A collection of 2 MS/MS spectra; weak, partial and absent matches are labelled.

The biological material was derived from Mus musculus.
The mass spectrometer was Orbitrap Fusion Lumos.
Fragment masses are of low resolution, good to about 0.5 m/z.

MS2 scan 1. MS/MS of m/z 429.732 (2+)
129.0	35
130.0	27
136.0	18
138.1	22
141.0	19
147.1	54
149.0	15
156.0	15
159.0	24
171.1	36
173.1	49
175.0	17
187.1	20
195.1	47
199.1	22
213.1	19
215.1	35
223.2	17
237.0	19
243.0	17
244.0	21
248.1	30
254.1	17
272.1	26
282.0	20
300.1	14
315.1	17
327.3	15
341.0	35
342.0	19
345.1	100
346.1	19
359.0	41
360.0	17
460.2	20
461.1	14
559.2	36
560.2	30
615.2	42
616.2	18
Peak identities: 147.1 y1 | 248.1 y2 | 345.1 y3 | 460.2 y4 | 559.2 y5 | 171.1 b1 | 300.1 b2 | 129.0 y1-H2O | 282.0 b2-H2O | 272.1 a2
Top hit: [Acetyl]-KEVDPTK
Probability: 0.95
Intensity explained: 34% | From protein: Vacuolar protein sorting-associated protein 54 (Vps54, Q5SPW0) | Species: Mus musculus

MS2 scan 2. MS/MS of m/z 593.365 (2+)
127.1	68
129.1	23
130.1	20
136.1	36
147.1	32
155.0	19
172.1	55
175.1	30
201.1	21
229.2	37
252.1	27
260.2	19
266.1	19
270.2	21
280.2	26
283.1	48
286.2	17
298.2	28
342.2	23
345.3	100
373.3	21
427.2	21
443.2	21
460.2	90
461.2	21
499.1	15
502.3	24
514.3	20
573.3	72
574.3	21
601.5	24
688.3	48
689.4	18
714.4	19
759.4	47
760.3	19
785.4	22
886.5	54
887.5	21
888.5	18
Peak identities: 147.1 y1 | 260.2 y2 | 373.3 y3 | 460.2 y4 | 280.2 y5^2+ | 759.4 y7 | 887.5 y8 | 427.2 b3 | 129.1 y1-H2O | 443.2 y4-NH3 | 785.4 a7 | 461.2 y4 13C | 760.3 y7 13C
Top hit: KK[Acetyl]QEAVSILK
Probability: 0.50
Close rivals: K[Acetyl]KQEAVSILK (prob. 0.50)
The peaks do not settle the modification site.
From protein: Synaptonemal complex central element protein 1-like (Syce1l, Q5D525) | Species: Mus musculus